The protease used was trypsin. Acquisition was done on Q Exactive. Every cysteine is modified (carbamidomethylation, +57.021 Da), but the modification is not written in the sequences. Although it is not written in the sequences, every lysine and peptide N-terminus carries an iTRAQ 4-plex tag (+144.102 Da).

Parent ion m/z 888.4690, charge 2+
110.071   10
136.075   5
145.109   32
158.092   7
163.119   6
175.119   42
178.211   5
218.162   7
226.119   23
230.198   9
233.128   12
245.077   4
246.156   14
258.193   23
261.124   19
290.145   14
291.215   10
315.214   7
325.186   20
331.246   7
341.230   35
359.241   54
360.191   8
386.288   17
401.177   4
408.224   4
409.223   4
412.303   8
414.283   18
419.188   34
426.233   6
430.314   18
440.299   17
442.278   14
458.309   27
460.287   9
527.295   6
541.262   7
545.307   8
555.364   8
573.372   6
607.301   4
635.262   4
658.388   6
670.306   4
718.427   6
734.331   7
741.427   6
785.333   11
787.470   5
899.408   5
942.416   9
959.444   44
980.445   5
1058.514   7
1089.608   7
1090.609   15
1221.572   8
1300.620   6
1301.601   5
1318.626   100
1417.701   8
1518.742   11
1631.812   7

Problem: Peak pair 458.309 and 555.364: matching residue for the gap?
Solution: Gap of 97.055 observed, consistent with residue mass 97.053 for proline (P).

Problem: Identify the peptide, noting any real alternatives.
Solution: LTVPYVPQVTDEDR
Match confidence: 0.99
Alternative assignments: n/a

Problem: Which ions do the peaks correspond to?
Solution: {"y11+": 1318.63, "b2+": 359.24, "y8+": 959.44, "y1+": 175.12, "b2-H2O+": 341.23, "y3+": 419.19, "whole tag": 145.11, "b3+": 458.31, "b1+": 258.19, "PQ internal": 226.12, "VPQ internal": 325.19, "PY internal": 261.12, "a3+": 430.31, "b3-H2O+": 440.30, "y2+": 290.15, "PY-CO internal": 233.13, "y13+": 1518.74, "a1+": 230.20, "y8-NH3+": 942.42, "b4+": 555.36, "VPY internal": 360.19, "y10+": 1221.57, "y12+": 1417.70, "a2+": 331.25, "y9+": 1058.51, "y1-NH3+": 158.09, "PQVTD internal": 541.26, "y6+": 734.33, "b5+": 718.43, "PQVT internal": 426.23, "y11-H2O+": 1300.62, "imm. Y": 136.08, "y11-NH3+": 1301.60, "y5+": 635.26, "PQVTDE internal": 670.31, "DE internal": 245.08, "y3-H2O+": 401.18}

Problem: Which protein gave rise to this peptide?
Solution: Protein EFR3 homolog A (Efr3a, Q8BG67), residues 677 to 690.

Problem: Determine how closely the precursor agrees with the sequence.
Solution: From the calculated m/z, 888.4684, an error of +0.6 ppm follows.